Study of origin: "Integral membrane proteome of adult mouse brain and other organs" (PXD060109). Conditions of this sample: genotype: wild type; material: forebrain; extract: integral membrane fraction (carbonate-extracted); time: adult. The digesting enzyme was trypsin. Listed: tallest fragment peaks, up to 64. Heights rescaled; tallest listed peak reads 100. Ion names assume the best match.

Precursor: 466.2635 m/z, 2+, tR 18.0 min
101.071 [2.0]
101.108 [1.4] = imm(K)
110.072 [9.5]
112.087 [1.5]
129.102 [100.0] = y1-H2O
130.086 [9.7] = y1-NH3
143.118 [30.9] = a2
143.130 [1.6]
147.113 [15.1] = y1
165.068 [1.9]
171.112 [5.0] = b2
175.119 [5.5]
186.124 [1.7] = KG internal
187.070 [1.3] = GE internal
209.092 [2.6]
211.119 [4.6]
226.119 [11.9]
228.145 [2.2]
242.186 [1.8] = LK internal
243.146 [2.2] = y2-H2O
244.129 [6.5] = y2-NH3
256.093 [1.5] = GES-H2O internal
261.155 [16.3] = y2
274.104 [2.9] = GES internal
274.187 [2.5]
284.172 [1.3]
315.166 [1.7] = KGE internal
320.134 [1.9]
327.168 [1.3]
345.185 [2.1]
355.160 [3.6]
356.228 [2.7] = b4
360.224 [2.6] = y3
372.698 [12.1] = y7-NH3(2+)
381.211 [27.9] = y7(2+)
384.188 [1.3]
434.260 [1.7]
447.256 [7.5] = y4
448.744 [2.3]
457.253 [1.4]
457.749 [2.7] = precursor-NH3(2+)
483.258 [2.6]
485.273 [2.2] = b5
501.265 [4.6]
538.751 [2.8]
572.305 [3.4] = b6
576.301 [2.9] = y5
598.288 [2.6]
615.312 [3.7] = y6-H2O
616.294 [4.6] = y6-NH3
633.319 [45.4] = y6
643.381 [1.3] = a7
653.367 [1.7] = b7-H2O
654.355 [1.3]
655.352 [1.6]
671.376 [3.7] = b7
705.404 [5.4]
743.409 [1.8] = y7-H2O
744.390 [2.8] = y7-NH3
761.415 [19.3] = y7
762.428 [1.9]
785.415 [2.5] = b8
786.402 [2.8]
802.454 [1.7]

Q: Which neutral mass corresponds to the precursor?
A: Using (m/z − 1.00728) × 2, the mass is 930.512 Da.

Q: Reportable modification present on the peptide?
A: No, nothing to report.

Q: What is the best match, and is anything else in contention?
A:
* GLKGESVNK [confident, 99%]

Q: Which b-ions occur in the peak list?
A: b2, b4, b5, b6, b7 and b8.

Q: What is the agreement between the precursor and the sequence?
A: The theoretical m/z is 466.2640, which gives an error of -1.1 ppm.

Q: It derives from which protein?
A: Aldehyde dehydrogenase family 3 member A2 (Aldh3a2, P47740), residues 429 to 437 (not unique: other genes encoding it, 1).

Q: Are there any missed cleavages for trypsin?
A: 1, located after K3.